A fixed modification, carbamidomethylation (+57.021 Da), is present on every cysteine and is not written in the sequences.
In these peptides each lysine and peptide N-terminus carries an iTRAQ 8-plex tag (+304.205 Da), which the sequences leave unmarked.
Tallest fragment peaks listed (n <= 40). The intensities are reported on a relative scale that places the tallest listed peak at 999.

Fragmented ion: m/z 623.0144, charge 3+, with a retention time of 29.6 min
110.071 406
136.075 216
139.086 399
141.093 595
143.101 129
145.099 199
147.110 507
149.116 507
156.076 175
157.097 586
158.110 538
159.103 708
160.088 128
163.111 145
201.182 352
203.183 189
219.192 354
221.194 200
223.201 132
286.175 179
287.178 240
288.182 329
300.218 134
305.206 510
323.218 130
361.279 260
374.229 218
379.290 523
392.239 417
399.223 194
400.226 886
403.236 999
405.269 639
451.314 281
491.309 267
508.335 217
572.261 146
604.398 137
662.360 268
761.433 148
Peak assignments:
451.314 → y1
662.360 → b3
491.309 → y2-17
508.335 → y2
761.433 → b4
Candidate sequences:
- IDEVQTGGGPTGK, probability 45%
Measured neutral mass: 1866.021 Da

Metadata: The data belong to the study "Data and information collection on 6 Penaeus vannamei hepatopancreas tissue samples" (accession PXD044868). The biological material was derived from Penaeus vannamei. The sample: material: hepatopancreas; treatment: white spot syndrome virus infection; time: 12 h post infection. Protein cleavage by trypsin. The measurements were made on Q Exactive HF.